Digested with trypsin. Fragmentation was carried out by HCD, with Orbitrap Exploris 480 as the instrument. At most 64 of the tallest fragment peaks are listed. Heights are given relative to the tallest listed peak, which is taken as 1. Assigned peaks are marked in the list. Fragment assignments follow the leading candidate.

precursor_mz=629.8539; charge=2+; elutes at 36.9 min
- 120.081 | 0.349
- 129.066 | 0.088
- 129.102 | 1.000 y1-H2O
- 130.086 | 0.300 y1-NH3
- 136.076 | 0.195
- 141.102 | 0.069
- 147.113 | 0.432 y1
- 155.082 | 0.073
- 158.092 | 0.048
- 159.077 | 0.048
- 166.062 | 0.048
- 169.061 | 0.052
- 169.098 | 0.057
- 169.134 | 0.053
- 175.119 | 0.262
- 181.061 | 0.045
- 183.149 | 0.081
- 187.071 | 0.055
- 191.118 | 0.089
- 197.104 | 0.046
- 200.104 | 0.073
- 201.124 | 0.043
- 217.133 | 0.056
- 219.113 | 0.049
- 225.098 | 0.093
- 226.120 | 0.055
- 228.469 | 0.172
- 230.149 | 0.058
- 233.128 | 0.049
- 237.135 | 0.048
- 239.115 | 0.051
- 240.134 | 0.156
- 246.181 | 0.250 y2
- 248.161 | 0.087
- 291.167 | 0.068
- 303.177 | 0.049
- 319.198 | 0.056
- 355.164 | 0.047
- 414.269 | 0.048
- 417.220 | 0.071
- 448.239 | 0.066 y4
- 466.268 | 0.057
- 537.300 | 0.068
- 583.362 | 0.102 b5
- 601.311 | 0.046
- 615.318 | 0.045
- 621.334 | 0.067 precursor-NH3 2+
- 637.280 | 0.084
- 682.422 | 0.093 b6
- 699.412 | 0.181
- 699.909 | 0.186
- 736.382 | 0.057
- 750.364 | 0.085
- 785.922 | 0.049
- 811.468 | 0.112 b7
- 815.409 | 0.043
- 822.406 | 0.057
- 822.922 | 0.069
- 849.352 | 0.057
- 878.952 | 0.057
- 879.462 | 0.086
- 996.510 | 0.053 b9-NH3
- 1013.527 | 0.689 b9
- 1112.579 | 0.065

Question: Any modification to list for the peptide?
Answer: None.

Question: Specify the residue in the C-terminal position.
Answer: K (lysine).

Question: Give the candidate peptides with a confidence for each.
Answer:
1. RAIEIVESDVK (near certain, 99%)

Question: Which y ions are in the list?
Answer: y1, y2 and y4.